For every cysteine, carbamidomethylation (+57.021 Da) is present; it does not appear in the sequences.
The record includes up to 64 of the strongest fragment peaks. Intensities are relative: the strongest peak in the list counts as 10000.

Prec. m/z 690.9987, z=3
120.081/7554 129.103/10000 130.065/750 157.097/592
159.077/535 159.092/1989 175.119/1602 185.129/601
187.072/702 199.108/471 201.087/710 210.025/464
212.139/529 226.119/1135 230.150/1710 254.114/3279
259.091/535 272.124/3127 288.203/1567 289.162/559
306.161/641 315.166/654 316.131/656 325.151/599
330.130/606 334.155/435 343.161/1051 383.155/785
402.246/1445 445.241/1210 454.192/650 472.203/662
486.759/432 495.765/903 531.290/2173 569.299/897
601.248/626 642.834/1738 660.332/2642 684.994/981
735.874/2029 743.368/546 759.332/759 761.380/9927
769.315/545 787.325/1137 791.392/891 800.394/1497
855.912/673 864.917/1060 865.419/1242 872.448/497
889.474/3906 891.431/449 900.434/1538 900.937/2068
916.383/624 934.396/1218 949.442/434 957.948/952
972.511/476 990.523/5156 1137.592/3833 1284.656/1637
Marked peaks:
* 175.119 = y1
* 289.162 = y2
* 402.246 = y3
* 531.290 = y4
* 660.332 = y5
* 761.380 = y6
* 889.474 = y7
* 445.241 = y7²⁺
* 990.523 = y8
* 495.765 = y8²⁺
* 1137.592 = y9
* 569.299 = y9²⁺
* 1284.656 = y10
* 642.834 = y10²⁺
* 735.874 = y11²⁺
* 800.394 = y12²⁺
* 864.917 = y13²⁺
* 900.434 = y14²⁺
* 957.948 = y15²⁺
* 157.097 = b1
* 272.124 = b2
* 343.161 = b3
* 472.203 = b4
* 601.248 = b5
* 787.325 = b6
* 934.396 = b7
* 743.368 = y6-H2O
* 872.448 = y7-NH3
* 972.511 = y8-H2O
* 486.759 = y8-H2O²⁺
* 791.392 = y12-H2O²⁺
* 855.912 = y13-H2O²⁺
* 891.431 = y14-H2O²⁺
* 949.442 = y15-NH3²⁺
* 254.114 = b2-H2O
* 325.151 = b3-H2O
* 454.192 = b4-H2O
* 769.315 = b6-H2O
* 916.383 = b7-H2O
* 129.103 = a1
* 315.166 = a3
* 759.332 = a6
* 684.994 = parent-H2O³⁺
* 159.077 = int. DA-CO
* 187.072 = int. DA
* 201.087 = int. AE
* 212.139 = int. TK-H2O
* 230.150 = int. TK
* 259.091 = int. EE
* 306.161 = int. WF-CO
* 316.131 = int. EW
* 330.130 = int. AEE
* 334.155 = int. WF
* 120.081 = imm. F
* 159.092 = imm. W
* 865.419 = y13²⁺ iso1
* 900.937 = y14²⁺ iso1
Sequences that fit: {"(fo)-KDAEEWFFTKTEELNR": "90%"}
PTMs: formylation on the N-terminus | Theoretical neutral mass: 2069.9694 Da | Mass error: +2.3 ppm | Bonds covered: 15 of 15 | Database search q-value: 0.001 | Protein match: Keratin, type I cytoskeletal 14 (KRT14, P02533) | Protein positions: 300-315 | Protein's organism: Homo sapiens | Measured neutral mass: 2069.974 Da | Residues the ladder does not order: none

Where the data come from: The sample was obtained from Homo sapiens. Conditions of this sample: material: skin epidermis. The peptides result from digestion with trypsin. Instrument: Q Exactive; fragmentation: HCD.